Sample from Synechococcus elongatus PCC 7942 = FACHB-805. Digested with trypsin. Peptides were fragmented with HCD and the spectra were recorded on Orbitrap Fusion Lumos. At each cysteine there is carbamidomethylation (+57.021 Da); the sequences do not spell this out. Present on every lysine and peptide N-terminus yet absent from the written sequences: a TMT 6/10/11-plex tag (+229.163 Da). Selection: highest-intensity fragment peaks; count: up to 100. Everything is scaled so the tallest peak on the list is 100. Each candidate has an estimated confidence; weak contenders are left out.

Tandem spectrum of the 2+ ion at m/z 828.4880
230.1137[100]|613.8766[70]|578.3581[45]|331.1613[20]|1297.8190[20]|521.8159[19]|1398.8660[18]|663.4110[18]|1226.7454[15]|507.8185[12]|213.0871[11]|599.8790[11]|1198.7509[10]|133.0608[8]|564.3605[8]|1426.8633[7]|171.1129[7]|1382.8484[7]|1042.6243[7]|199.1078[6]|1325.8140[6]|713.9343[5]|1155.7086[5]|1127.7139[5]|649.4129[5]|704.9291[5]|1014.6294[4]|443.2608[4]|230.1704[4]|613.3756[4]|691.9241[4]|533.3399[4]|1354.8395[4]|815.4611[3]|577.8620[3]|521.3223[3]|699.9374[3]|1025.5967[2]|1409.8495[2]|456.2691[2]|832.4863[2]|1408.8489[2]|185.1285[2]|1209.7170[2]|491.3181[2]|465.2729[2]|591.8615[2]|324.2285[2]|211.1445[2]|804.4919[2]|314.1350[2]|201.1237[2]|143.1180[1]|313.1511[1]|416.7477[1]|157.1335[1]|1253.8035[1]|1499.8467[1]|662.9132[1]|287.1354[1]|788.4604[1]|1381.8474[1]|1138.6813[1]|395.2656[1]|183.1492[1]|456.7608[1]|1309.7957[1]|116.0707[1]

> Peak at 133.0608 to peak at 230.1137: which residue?
Here the gap is 97.0529, a match for proline (P) with its residue mass of 97.0528.

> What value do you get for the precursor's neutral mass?
The value is 1654.961 Da, the product of (m/z − 1.00728) and 2.

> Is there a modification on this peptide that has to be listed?
None to report.

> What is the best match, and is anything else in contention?
1. FRPTTPILAVTPN (confidence 0.99)

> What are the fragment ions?
m/z 133.0608: y1
m/z 230.1137: y2
m/z 331.1613: y3
m/z 533.3399: b2
m/z 832.4863: b5
m/z 465.2729: b6^2
m/z 1042.6243: b7
m/z 521.8159: b7^2
m/z 1155.7086: b8
m/z 578.3581: b8^2
m/z 1226.7454: b9
m/z 613.8766: b9^2
m/z 1325.8140: b10
m/z 663.4110: b10^2
m/z 1426.8633: b11
m/z 713.9343: b11^2
m/z 213.0871: y2-17
m/z 313.1511: y3-18
m/z 314.1350: y3-17
m/z 815.4611: b5-17
m/z 456.2691: b6-18^2
m/z 456.7608: b6-17^2
m/z 1025.5967: b7-17
m/z 1138.6813: b8-17
m/z 1209.7170: b9-17
m/z 1408.8489: b11-18
m/z 704.9291: b11-18^2
m/z 804.4919: a5
m/z 1014.6294: a7
m/z 1127.7139: a8
m/z 1198.7509: a9
m/z 1297.8190: a10
m/z 1398.8660: a11
m/z 143.1180: int(AV-28)
m/z 157.1335: int(LA-28)
m/z 171.1129: int(AV)
m/z 183.1492: int(PI-28)
m/z 185.1285: int(LA)
m/z 199.1078: int(PT)
m/z 201.1237: int(VT)
m/z 211.1445: int(PI)
m/z 324.2285: int(PIL)
m/z 395.2656: int(PILA)
m/z 230.1704: intact tag
m/z 1409.8495: b11-18 iso1

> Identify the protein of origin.
Pyruvate kinase (Synpcc7942_0098, Q31S39), residues 393 to 405.

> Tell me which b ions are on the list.
b2, b5, b6, b7, b8, b9, b10 and b11.

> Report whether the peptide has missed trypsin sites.
Zero.

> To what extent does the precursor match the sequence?
Calculated m/z: 828.4877; error: +0.3 ppm.